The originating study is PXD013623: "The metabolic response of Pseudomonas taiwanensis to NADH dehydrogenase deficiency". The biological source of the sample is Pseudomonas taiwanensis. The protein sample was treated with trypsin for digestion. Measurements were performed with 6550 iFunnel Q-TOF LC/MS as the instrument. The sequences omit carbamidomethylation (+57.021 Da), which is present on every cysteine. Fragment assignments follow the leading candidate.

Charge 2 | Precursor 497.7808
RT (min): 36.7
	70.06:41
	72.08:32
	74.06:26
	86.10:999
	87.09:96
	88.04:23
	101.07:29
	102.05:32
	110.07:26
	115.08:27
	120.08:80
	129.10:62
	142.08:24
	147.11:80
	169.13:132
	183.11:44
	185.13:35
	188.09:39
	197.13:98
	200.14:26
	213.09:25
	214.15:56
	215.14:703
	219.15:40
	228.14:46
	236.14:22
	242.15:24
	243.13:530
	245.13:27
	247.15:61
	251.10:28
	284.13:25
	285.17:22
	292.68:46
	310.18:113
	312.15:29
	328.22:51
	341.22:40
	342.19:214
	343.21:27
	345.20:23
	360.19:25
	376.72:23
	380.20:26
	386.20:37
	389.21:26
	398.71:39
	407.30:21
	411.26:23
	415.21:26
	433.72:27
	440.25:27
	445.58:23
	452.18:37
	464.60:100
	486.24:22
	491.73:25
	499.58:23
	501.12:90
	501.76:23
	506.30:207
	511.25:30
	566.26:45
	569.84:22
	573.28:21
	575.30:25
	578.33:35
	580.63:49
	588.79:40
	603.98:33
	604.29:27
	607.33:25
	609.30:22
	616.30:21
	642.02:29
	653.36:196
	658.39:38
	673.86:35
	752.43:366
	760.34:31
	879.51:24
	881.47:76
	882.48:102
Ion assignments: 147.11 [y1 +K], 310.18 [y2 +Y], 506.30 [y4 +PV], 653.36 [y5 +F], 752.43 [y6 +V], 376.72 [y6(2+)], 881.47 [y7 +E], 243.13 [b2 +LE], 129.10 [y1-H2O], 215.14 [a2], 169.13 [int PV-CO], 197.13 [int PV], 219.15 [int VF-CO], 245.13 [int FP], 247.15 [int VF], 360.19 [int PVY], 70.06 [imm(P)], 72.08 [imm(V)], 86.10 [imm(L/I)], 102.05 [imm(E)], 120.08 [imm(F)]
Sequence: LEVFPVYK, near certain, 99%
Elemental formula: C50H75N9O12 | Calculated mass: 993.5535 Da | Precursor mass error: -6.5 ppm | Intensity explained: 63% | Cleavages seen: 6 of 7 | Protein match: Carbamoyl phosphate synthase large chain (carB, A0A7L9GL10)